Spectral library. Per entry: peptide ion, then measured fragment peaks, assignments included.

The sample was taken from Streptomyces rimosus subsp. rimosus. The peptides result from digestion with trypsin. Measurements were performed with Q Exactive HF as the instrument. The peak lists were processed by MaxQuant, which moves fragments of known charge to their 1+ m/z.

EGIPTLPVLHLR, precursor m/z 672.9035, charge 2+
101.072 ... 15
102.056 ... 17 "a1+"
104.053 ... 5
110.072 ... 62 "Imm-H"
112.087 ... 5 "Imm-R-NH3"
115.087 ... 5
116.071 ... 4
120.081 ... 45
129.066 ... 6
129.103 ... 20
130.065 ... 9
130.086 ... 8
133.043 ... 5
136.076 ... 44
141.102 ... 9
143.118 ... 11
147.113 ... 12
155.082 ... 12
156.077 ... 5
157.134 ... 11
158.093 ... 10 "y1-NH3+"
159.076 ... 9 "a2+"
159.091 ... 22
169.061 ... 5 "b2-H2O+"
169.098 ... 12
169.134 ... 20
170.060 ... 4
171.077 ... 4
171.113 ... 18
173.092 ... 5
173.128 ... 7
175.120 ... 53 "y1+"
181.097 ... 24
183.150 ... 12
185.092 ... 5
185.129 ... 14
185.165 ... 22
186.088 ... 7
187.072 ... 34 "b2+"
187.108 ... 5
187.144 ... 6
191.087 ... 12
197.128 ... 8
199.108 ... 22
201.087 ... 6
201.124 ... 12
202.083 ... 6
204.134 ... 5
211.144 ... 12
213.087 ... 5
213.160 ... 23
215.139 ... 9
226.118 ... 6
227.103 ... 7
228.134 ... 5
229.119 ... 7
232.140 ... 4
233.132 ... 30
240.135 ... 5
242.150 ... 18
243.133 ... 5
244.092 ... 4
254.150 ... 8
263.138 ... 7
284.197 ... 6
288.203 ... 13 "y2+"
294.182 ... 14
299.172 ... 5
300.155 ... 10 "b3+"
312.155 ... 5
315.144 ... 16
367.740 ... 9 "y6++"
424.279 ... 6 "y7++"
588.350 ... 9
590.329 ... 4
655.330 ... 5
658.380 ... 16
718.344 ... 5
734.470 ... 100 "y6+"
756.411 ... 8
757.420 ... 9
799.361 ... 12
847.561 ... 10 "y7+"
858.418 ... 13
872.481 ... 8
876.410 ... 10
877.426 ... 5
886.497 ... 8
888.459 ... 5
890.448 ... 15
930.484 ... 4
931.496 ... 7
948.606 ... 14 "y8+"
987.505 ... 8
989.519 ... 11
991.493 ... 5
1029.546 ... 25
1045.658 ... 71 "y9+"
1084.565 ... 40
1131.592 ... 9
Confidence in the match: secure

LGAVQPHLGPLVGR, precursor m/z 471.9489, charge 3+
98.097 ... 17
101.072 ... 28 "Imm-Q"
102.056 ... 19
104.054 ... 15
110.072 ... 78 "Imm-H"
112.088 ... 9 "Imm-R-NH3"
115.087 ... 7
120.081 ... 55
129.066 ... 10
129.103 ... 90
130.066 ... 20
130.087 ... 9
136.076 ... 33
141.103 ... 7
143.118 ... 25 "a2+"
147.113 ... 15
157.098 ... 9
157.134 ... 19
158.092 ... 10 "y1-NH3+"
159.077 ... 7
159.092 ... 23
166.062 ... 6
167.082 ... 6
169.098 ... 6
169.134 ... 8
170.060 ... 9
171.113 ... 45 "b2+"
175.120 ... 61 "y1+"
183.113 ... 10
183.150 ... 7
185.092 ... 8
185.129 ... 13
185.165 ... 27
187.072 ... 12
197.129 ... 12
199.108 ... 19
199.181 ... 8
201.124 ... 15
204.135 ... 15
212.104 ... 8
213.088 ... 10
213.160 ... 13
215.140 ... 34
217.083 ... 15
226.155 ... 6
227.176 ... 8
228.135 ... 32 "GAV internal"
229.117 ... 8
232.141 ... 25 "y2+"
235.120 ... 30
240.098 ... 9
242.151 ... 21 "b3+"
243.099 ... 10
243.134 ... 19
244.166 ... 26
245.077 ... 8
245.164 ... 9
249.160 ... 8
255.146 ... 10
260.198 ... 10
288.204 ... 13
312.155 ... 6
313.223 ... 7
315.157 ... 6
319.163 ... 9
325.188 ... 7 "VQP internal"
345.226 ... 17
356.184 ... 10
357.251 ... 7
416.216 ... 15
417.253 ... 6
444.246 ... 7
455.262 ... 8
460.253 ... 26
473.788 ... 20
515.260 ... 50
541.353 ... 12 "y5+"
546.291 ... 20
573.340 ... 9
598.369 ... 68 "y6+"
624.361 ... 7
645.353 ... 6
646.333 ... 13
684.321 ... 6
686.428 ... 8
711.454 ... 46 "y7+"
731.406 ... 23
760.416 ... 7
830.461 ... 8
844.489 ... 7
848.512 ... 53 "y8+"
858.503 ... 9
945.566 ... 100 "y9+"
1056.606 ... 48 "y10-NH3+"
1085.654 ... 6
1172.600 ... 11
1200.673 ... 14
1243.736 ... 6 "y12+"
1283.708 ... 7
1300.749 ... 33 "y13+"
Confidence in the match: secure